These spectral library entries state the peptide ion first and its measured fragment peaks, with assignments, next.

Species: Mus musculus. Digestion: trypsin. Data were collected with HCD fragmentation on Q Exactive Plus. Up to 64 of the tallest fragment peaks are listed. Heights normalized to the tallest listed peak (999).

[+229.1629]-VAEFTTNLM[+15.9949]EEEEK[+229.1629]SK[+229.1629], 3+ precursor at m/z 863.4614
230.170: 999 <intact tag>;
842.127: 854 <prec-CH4SO+++>;
329.238: 320 <b_1>;
301.243: 274 <a_1>;
529.317: 233 <b_3>;
376.275: 227 <y_1>;
1184.627: 223;
400.275: 156 <b_2>;
463.306: 154 <y_2>;
1184.125: 132;
676.386: 126 <b_4>;
992.522: 113 <b_7>;
813.783: 101;
256.149: 101;
410.785: 99 <y_3++>;
836.458: 98;
777.432: 93 <b_5>;
604.349: 86 <y_6++>;
1099.071: 83;
176.159: 81;
110.071: 78;
475.307: 73 <y_4++>;
666.328: 70;
120.081: 70 <F immonium>;
539.829: 67 <y_5++>;
188.159: 67;
1419.771: 61 <y_8-CH4SO>;
136.076: 59;
173.149: 58;
820.562: 57 <y_3>;
819.435: 56;
562.354: 56;
501.323: 54 <a_3>;
1105.607: 52 <b_8>;
878.480: 51 <b_6>;
836.121: 51;
857.789: 50 <prec-NH3+++>;
175.156: 49;
633.391: 48;
444.264: 47;
949.603: 43 <y_4>;
216.097: 43;
860.468: 43 <b_6-H2O>;
1183.624: 43;
977.503: 42;
1216.125: 40;
430.738: 39;
1175.615: 39;
610.374: 38;
648.390: 38 <a_4>;
710.388: 37;
998.533: 37;
1078.645: 37 <y_5>;
1063.550: 36;
1098.572: 36;
874.481: 36;
925.500: 34;
157.133: 34;
201.087: 33;
186.152: 33;
818.766: 32;
827.451: 32;
1336.736: 31 <y_7>;
1207.704: 31
Confidence in the match: 99%

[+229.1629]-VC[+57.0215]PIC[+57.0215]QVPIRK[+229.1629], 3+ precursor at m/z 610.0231
230.169: 999 <intact tag>;
248.179: 550;
556.278: 300;
836.477: 235;
175.118: 229;
725.483: 197 <y_4-NH3>;
835.978: 190;
750.418: 182 <y_10++>;
626.889: 162;
489.267: 156 <b_2>;
133.042: 150 <C(cam) immonium>;
358.245: 149;
301.242: 146 <a_1>;
329.237: 141 <b_1>;
110.071: 140;
376.274: 136 <y_1>;
835.489: 121;
442.290: 119;
136.075: 116;
670.404: 115 <y_9++>;
109.076: 108;
562.860: 107;
699.402: 105 <b_4>;
336.208: 102;
183.149: 101;
1112.636: 100 <y_7-NH3>;
735.903: 89;
578.351: 86;
358.226: 85;
601.000: 80;
604.370: 78;
158.092: 77;
344.247: 76;
560.277: 74;
188.159: 73;
101.071: 73 <Q immonium>;
742.510: 69 <y_4>;
428.293: 66;
120.080: 65;
484.834: 62;
330.232: 62;
289.096: 61;
415.249: 60;
499.333: 57;
371.172: 55 <int. C[+57.0215]PI>;
363.245: 55 <y_4-NH3++>;
676.422: 53;
176.159: 53;
987.482: 52 <b_6>;
735.448: 51;
186.152: 50;
498.830: 50;
173.149: 49;
834.990: 49;
461.271: 48 <a_2>;
703.405: 47;
859.427: 46 <b_5>;
515.347: 46 <y_2-NH3>;
246.155: 45;
612.891: 43;
573.320: 42;
1129.658: 41 <y_7>;
211.143: 41;
571.371: 40
Confidence in the match: 99%

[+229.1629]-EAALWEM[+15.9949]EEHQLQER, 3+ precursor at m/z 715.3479
614.371: 999 <b_4>;
159.092: 963 <W immonium>;
501.287: 785 <b_3>;
110.072: 732 <H immonium>;
175.119: 418 <y_1>;
673.362: 311 <y_5>;
545.304: 285 <y_4>;
800.447: 276 <b_5>;
810.420: 262 <y_6>;
430.250: 237 <b_2>;
694.349: 221 <prec-CH4SO+++ isotope>;
102.055: 191 <E immonium>;
230.170: 182 <intact tag>;
322.187: 181;
929.492: 176 <b_6>;
432.220: 161 <y_3>;
359.212: 150 <b_1>;
405.714: 144 <y_6++>;
1151.544: 116 <y_9-CH4SO>;
694.015: 109 <prec-CH4SO+++>;
939.460: 105 <y_7>;
304.161: 101 <y_2>;
586.376: 100 <a_4>;
187.087: 100;
1068.506: 100 <y_8>;
266.125: 99 <int. HQ>;
249.099: 95 <int. EH-H2O>;
473.292: 86 <a_3>;
120.081: 83;
158.092: 81 <y_1-NH3>;
213.087: 78;
656.335: 77 <y_5-NH3>;
772.453: 73 <a_5>;
136.076: 72;
1025.502: 70;
221.103: 69;
267.108: 69 <int. EH>;
331.218: 66 <a_1>;
576.276: 64;
400.728: 64;
688.344: 64;
277.085: 63 <int. EM[+15.9949]>;
316.128: 62 <int. WE>;
376.275: 60;
167.093: 56;
1280.588: 55 <y_10-CH4SO>;
1012.525: 54 <b_7-CH4SO>;
259.075: 54 <int. EM[+15.9949]-H2O>;
195.076: 50;
101.071: 50 <Q immonium>;
263.192: 50;
155.093: 49;
388.195: 48;
876.424: 47;
115.087: 46;
245.181: 45;
1141.575: 45 <b_8-CH4SO>;
112.087: 45 <R-NH3 immonium>;
655.353: 44 <y_5-H2O>;
170.060: 43;
107.967: 42;
241.082: 42;
1270.613: 42 <b_9-CH4SO>;
269.124: 41
Confidence in the match: 99%

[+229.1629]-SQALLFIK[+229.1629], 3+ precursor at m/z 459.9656
516.296: 999 <b_3>;
376.274: 981 <y_1>;
120.081: 885 <F immonium>;
629.379: 673 <b_4>;
489.358: 609 <y_2>;
445.259: 422 <b_2>;
636.426: 347 <y_3>;
230.169: 313 <intact tag>;
742.463: 247 <b_5>;
488.301: 216 <a_3>;
233.164: 184 <int. LF-CO>;
248.180: 158;
374.259: 147;
592.371: 127;
573.355: 123;
591.368: 119;
601.385: 115 <a_4>;
705.454: 92;
502.317: 92;
749.508: 79 <y_4>;
704.453: 75;
444.300: 71;
317.201: 68 <b_1>;
417.265: 59 <a_2>;
136.075: 59;
202.040: 59;
322.033: 54;
221.128: 52;
515.291: 46;
315.177: 44;
110.071: 44;
228.154: 44;
123.080: 42;
193.035: 42;
714.468: 41 <a_5>;
191.038: 40;
139.050: 34;
578.544: 33;
156.120: 33;
353.146: 32;
485.291: 31;
223.133: 31;
564.377: 31;
343.253: 31;
889.529: 30 <b_6>;
261.159: 30 <int. LF>;
563.373: 30;
157.117: 29;
168.063: 29;
395.156: 29;
334.228: 29;
175.118: 28;
258.652: 28;
804.523: 27;
173.149: 27;
223.010: 27;
200.545: 27;
391.163: 26;
488.357: 25;
176.160: 25;
331.254: 23;
628.377: 16;
170.033: 16;
426.290: 16
Confidence in the match: 99%

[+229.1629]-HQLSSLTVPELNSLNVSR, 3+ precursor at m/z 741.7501
720.421: 999;
230.169: 703 <intact tag>;
1128.596: 454 <y_10>;
489.781: 396 <b_7-H2O++>;
227.102: 262;
110.071: 235 <H immonium>;
248.180: 230;
120.081: 221;
699.494: 206;
667.068: 202;
376.274: 193;
626.898: 193;
382.714: 188 <b_5-H2O++>;
495.286: 188 <b_2>;
175.118: 184 <y_1>;
199.107: 173;
608.370: 173 <b_3>;
1002.067: 171;
978.556: 167 <b_7-H2O>;
304.688: 166 <b_3++>;
907.468: 162;
339.199: 151 <b_4-H2O++>;
373.710: 142;
666.734: 141;
317.201: 134;
697.076: 133;
248.147: 133 <b_2++>;
517.316: 132;
107.967: 130;
367.228: 127 <b_1>;
789.418: 123 <y_7>;
348.204: 118 <b_4++>;
666.328: 114;
695.401: 112 <b_4>;
136.075: 112;
498.822: 109;
902.500: 108 <y_8>;
391.720: 105 <b_5++>;
782.431: 102 <b_5>;
489.357: 99;
290.691: 94;
197.128: 90;
173.128: 82;
764.423: 81 <b_5-H2O>;
289.206: 79;
595.292: 79;
560.276: 75;
340.186: 74 <int. PEL>;
101.071: 70 <Q immonium>;
508.259: 68;
188.159: 68;
430.286: 68;
706.058: 67;
823.992: 65;
311.169: 63;
696.742: 63;
439.256: 62 <b_6-H2O++>;
715.085: 62;
922.030: 60;
173.149: 59;
710.416: 59;
1001.559: 57;
565.303: 57;
320.173: 57
Confidence in the match: 90%